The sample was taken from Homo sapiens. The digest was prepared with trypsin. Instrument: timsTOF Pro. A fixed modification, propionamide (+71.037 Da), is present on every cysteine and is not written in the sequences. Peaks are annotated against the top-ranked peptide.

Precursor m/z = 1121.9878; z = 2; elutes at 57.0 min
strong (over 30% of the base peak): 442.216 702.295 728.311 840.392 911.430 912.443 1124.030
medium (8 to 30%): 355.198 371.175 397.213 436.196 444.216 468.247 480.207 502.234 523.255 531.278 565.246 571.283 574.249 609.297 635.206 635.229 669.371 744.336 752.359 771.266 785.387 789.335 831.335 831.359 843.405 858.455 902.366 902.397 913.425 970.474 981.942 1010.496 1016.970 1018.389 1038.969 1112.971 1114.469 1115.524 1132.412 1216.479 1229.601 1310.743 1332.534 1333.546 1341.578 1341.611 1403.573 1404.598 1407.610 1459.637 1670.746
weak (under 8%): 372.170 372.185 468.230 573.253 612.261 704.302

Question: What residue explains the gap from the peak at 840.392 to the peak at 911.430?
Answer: A difference of 71.038 is observed; it matches alanine (A), residue mass 71.037.

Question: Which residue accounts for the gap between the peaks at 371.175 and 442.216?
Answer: The spacing comes out at 71.041. That corresponds to alanine (A), residue mass 71.037.

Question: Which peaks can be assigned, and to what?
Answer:
| m/z | ion |
|---|---|
| 468.230 | y3 +FCK |
| 840.392 | y7 |
| 911.430 | y8 +A |
| 1010.496 | y9 +V |
| 1341.611 | y12 +DDT |
| 1670.746 | y15 +EEA |
| 371.175 | b3 +CPV |
| 442.216 | b4 +A |
| 573.253 | b5 +M |
| 702.295 | b6 +E |
| 831.335 | b7 +E |
| 902.366 | b8 +A |
| 1132.412 | b10 +DD |
| 1332.534 | b12 +TV |
| 1403.573 | b13 +A |
| 1112.971 | precursor-18(2+) |
| 355.198 | internal-VAPS |
| 1333.546 | b12 13C |

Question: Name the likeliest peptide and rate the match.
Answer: CPVAMEEADDTVAPSSTFCK
How sure: very high
Alternative assignments: none found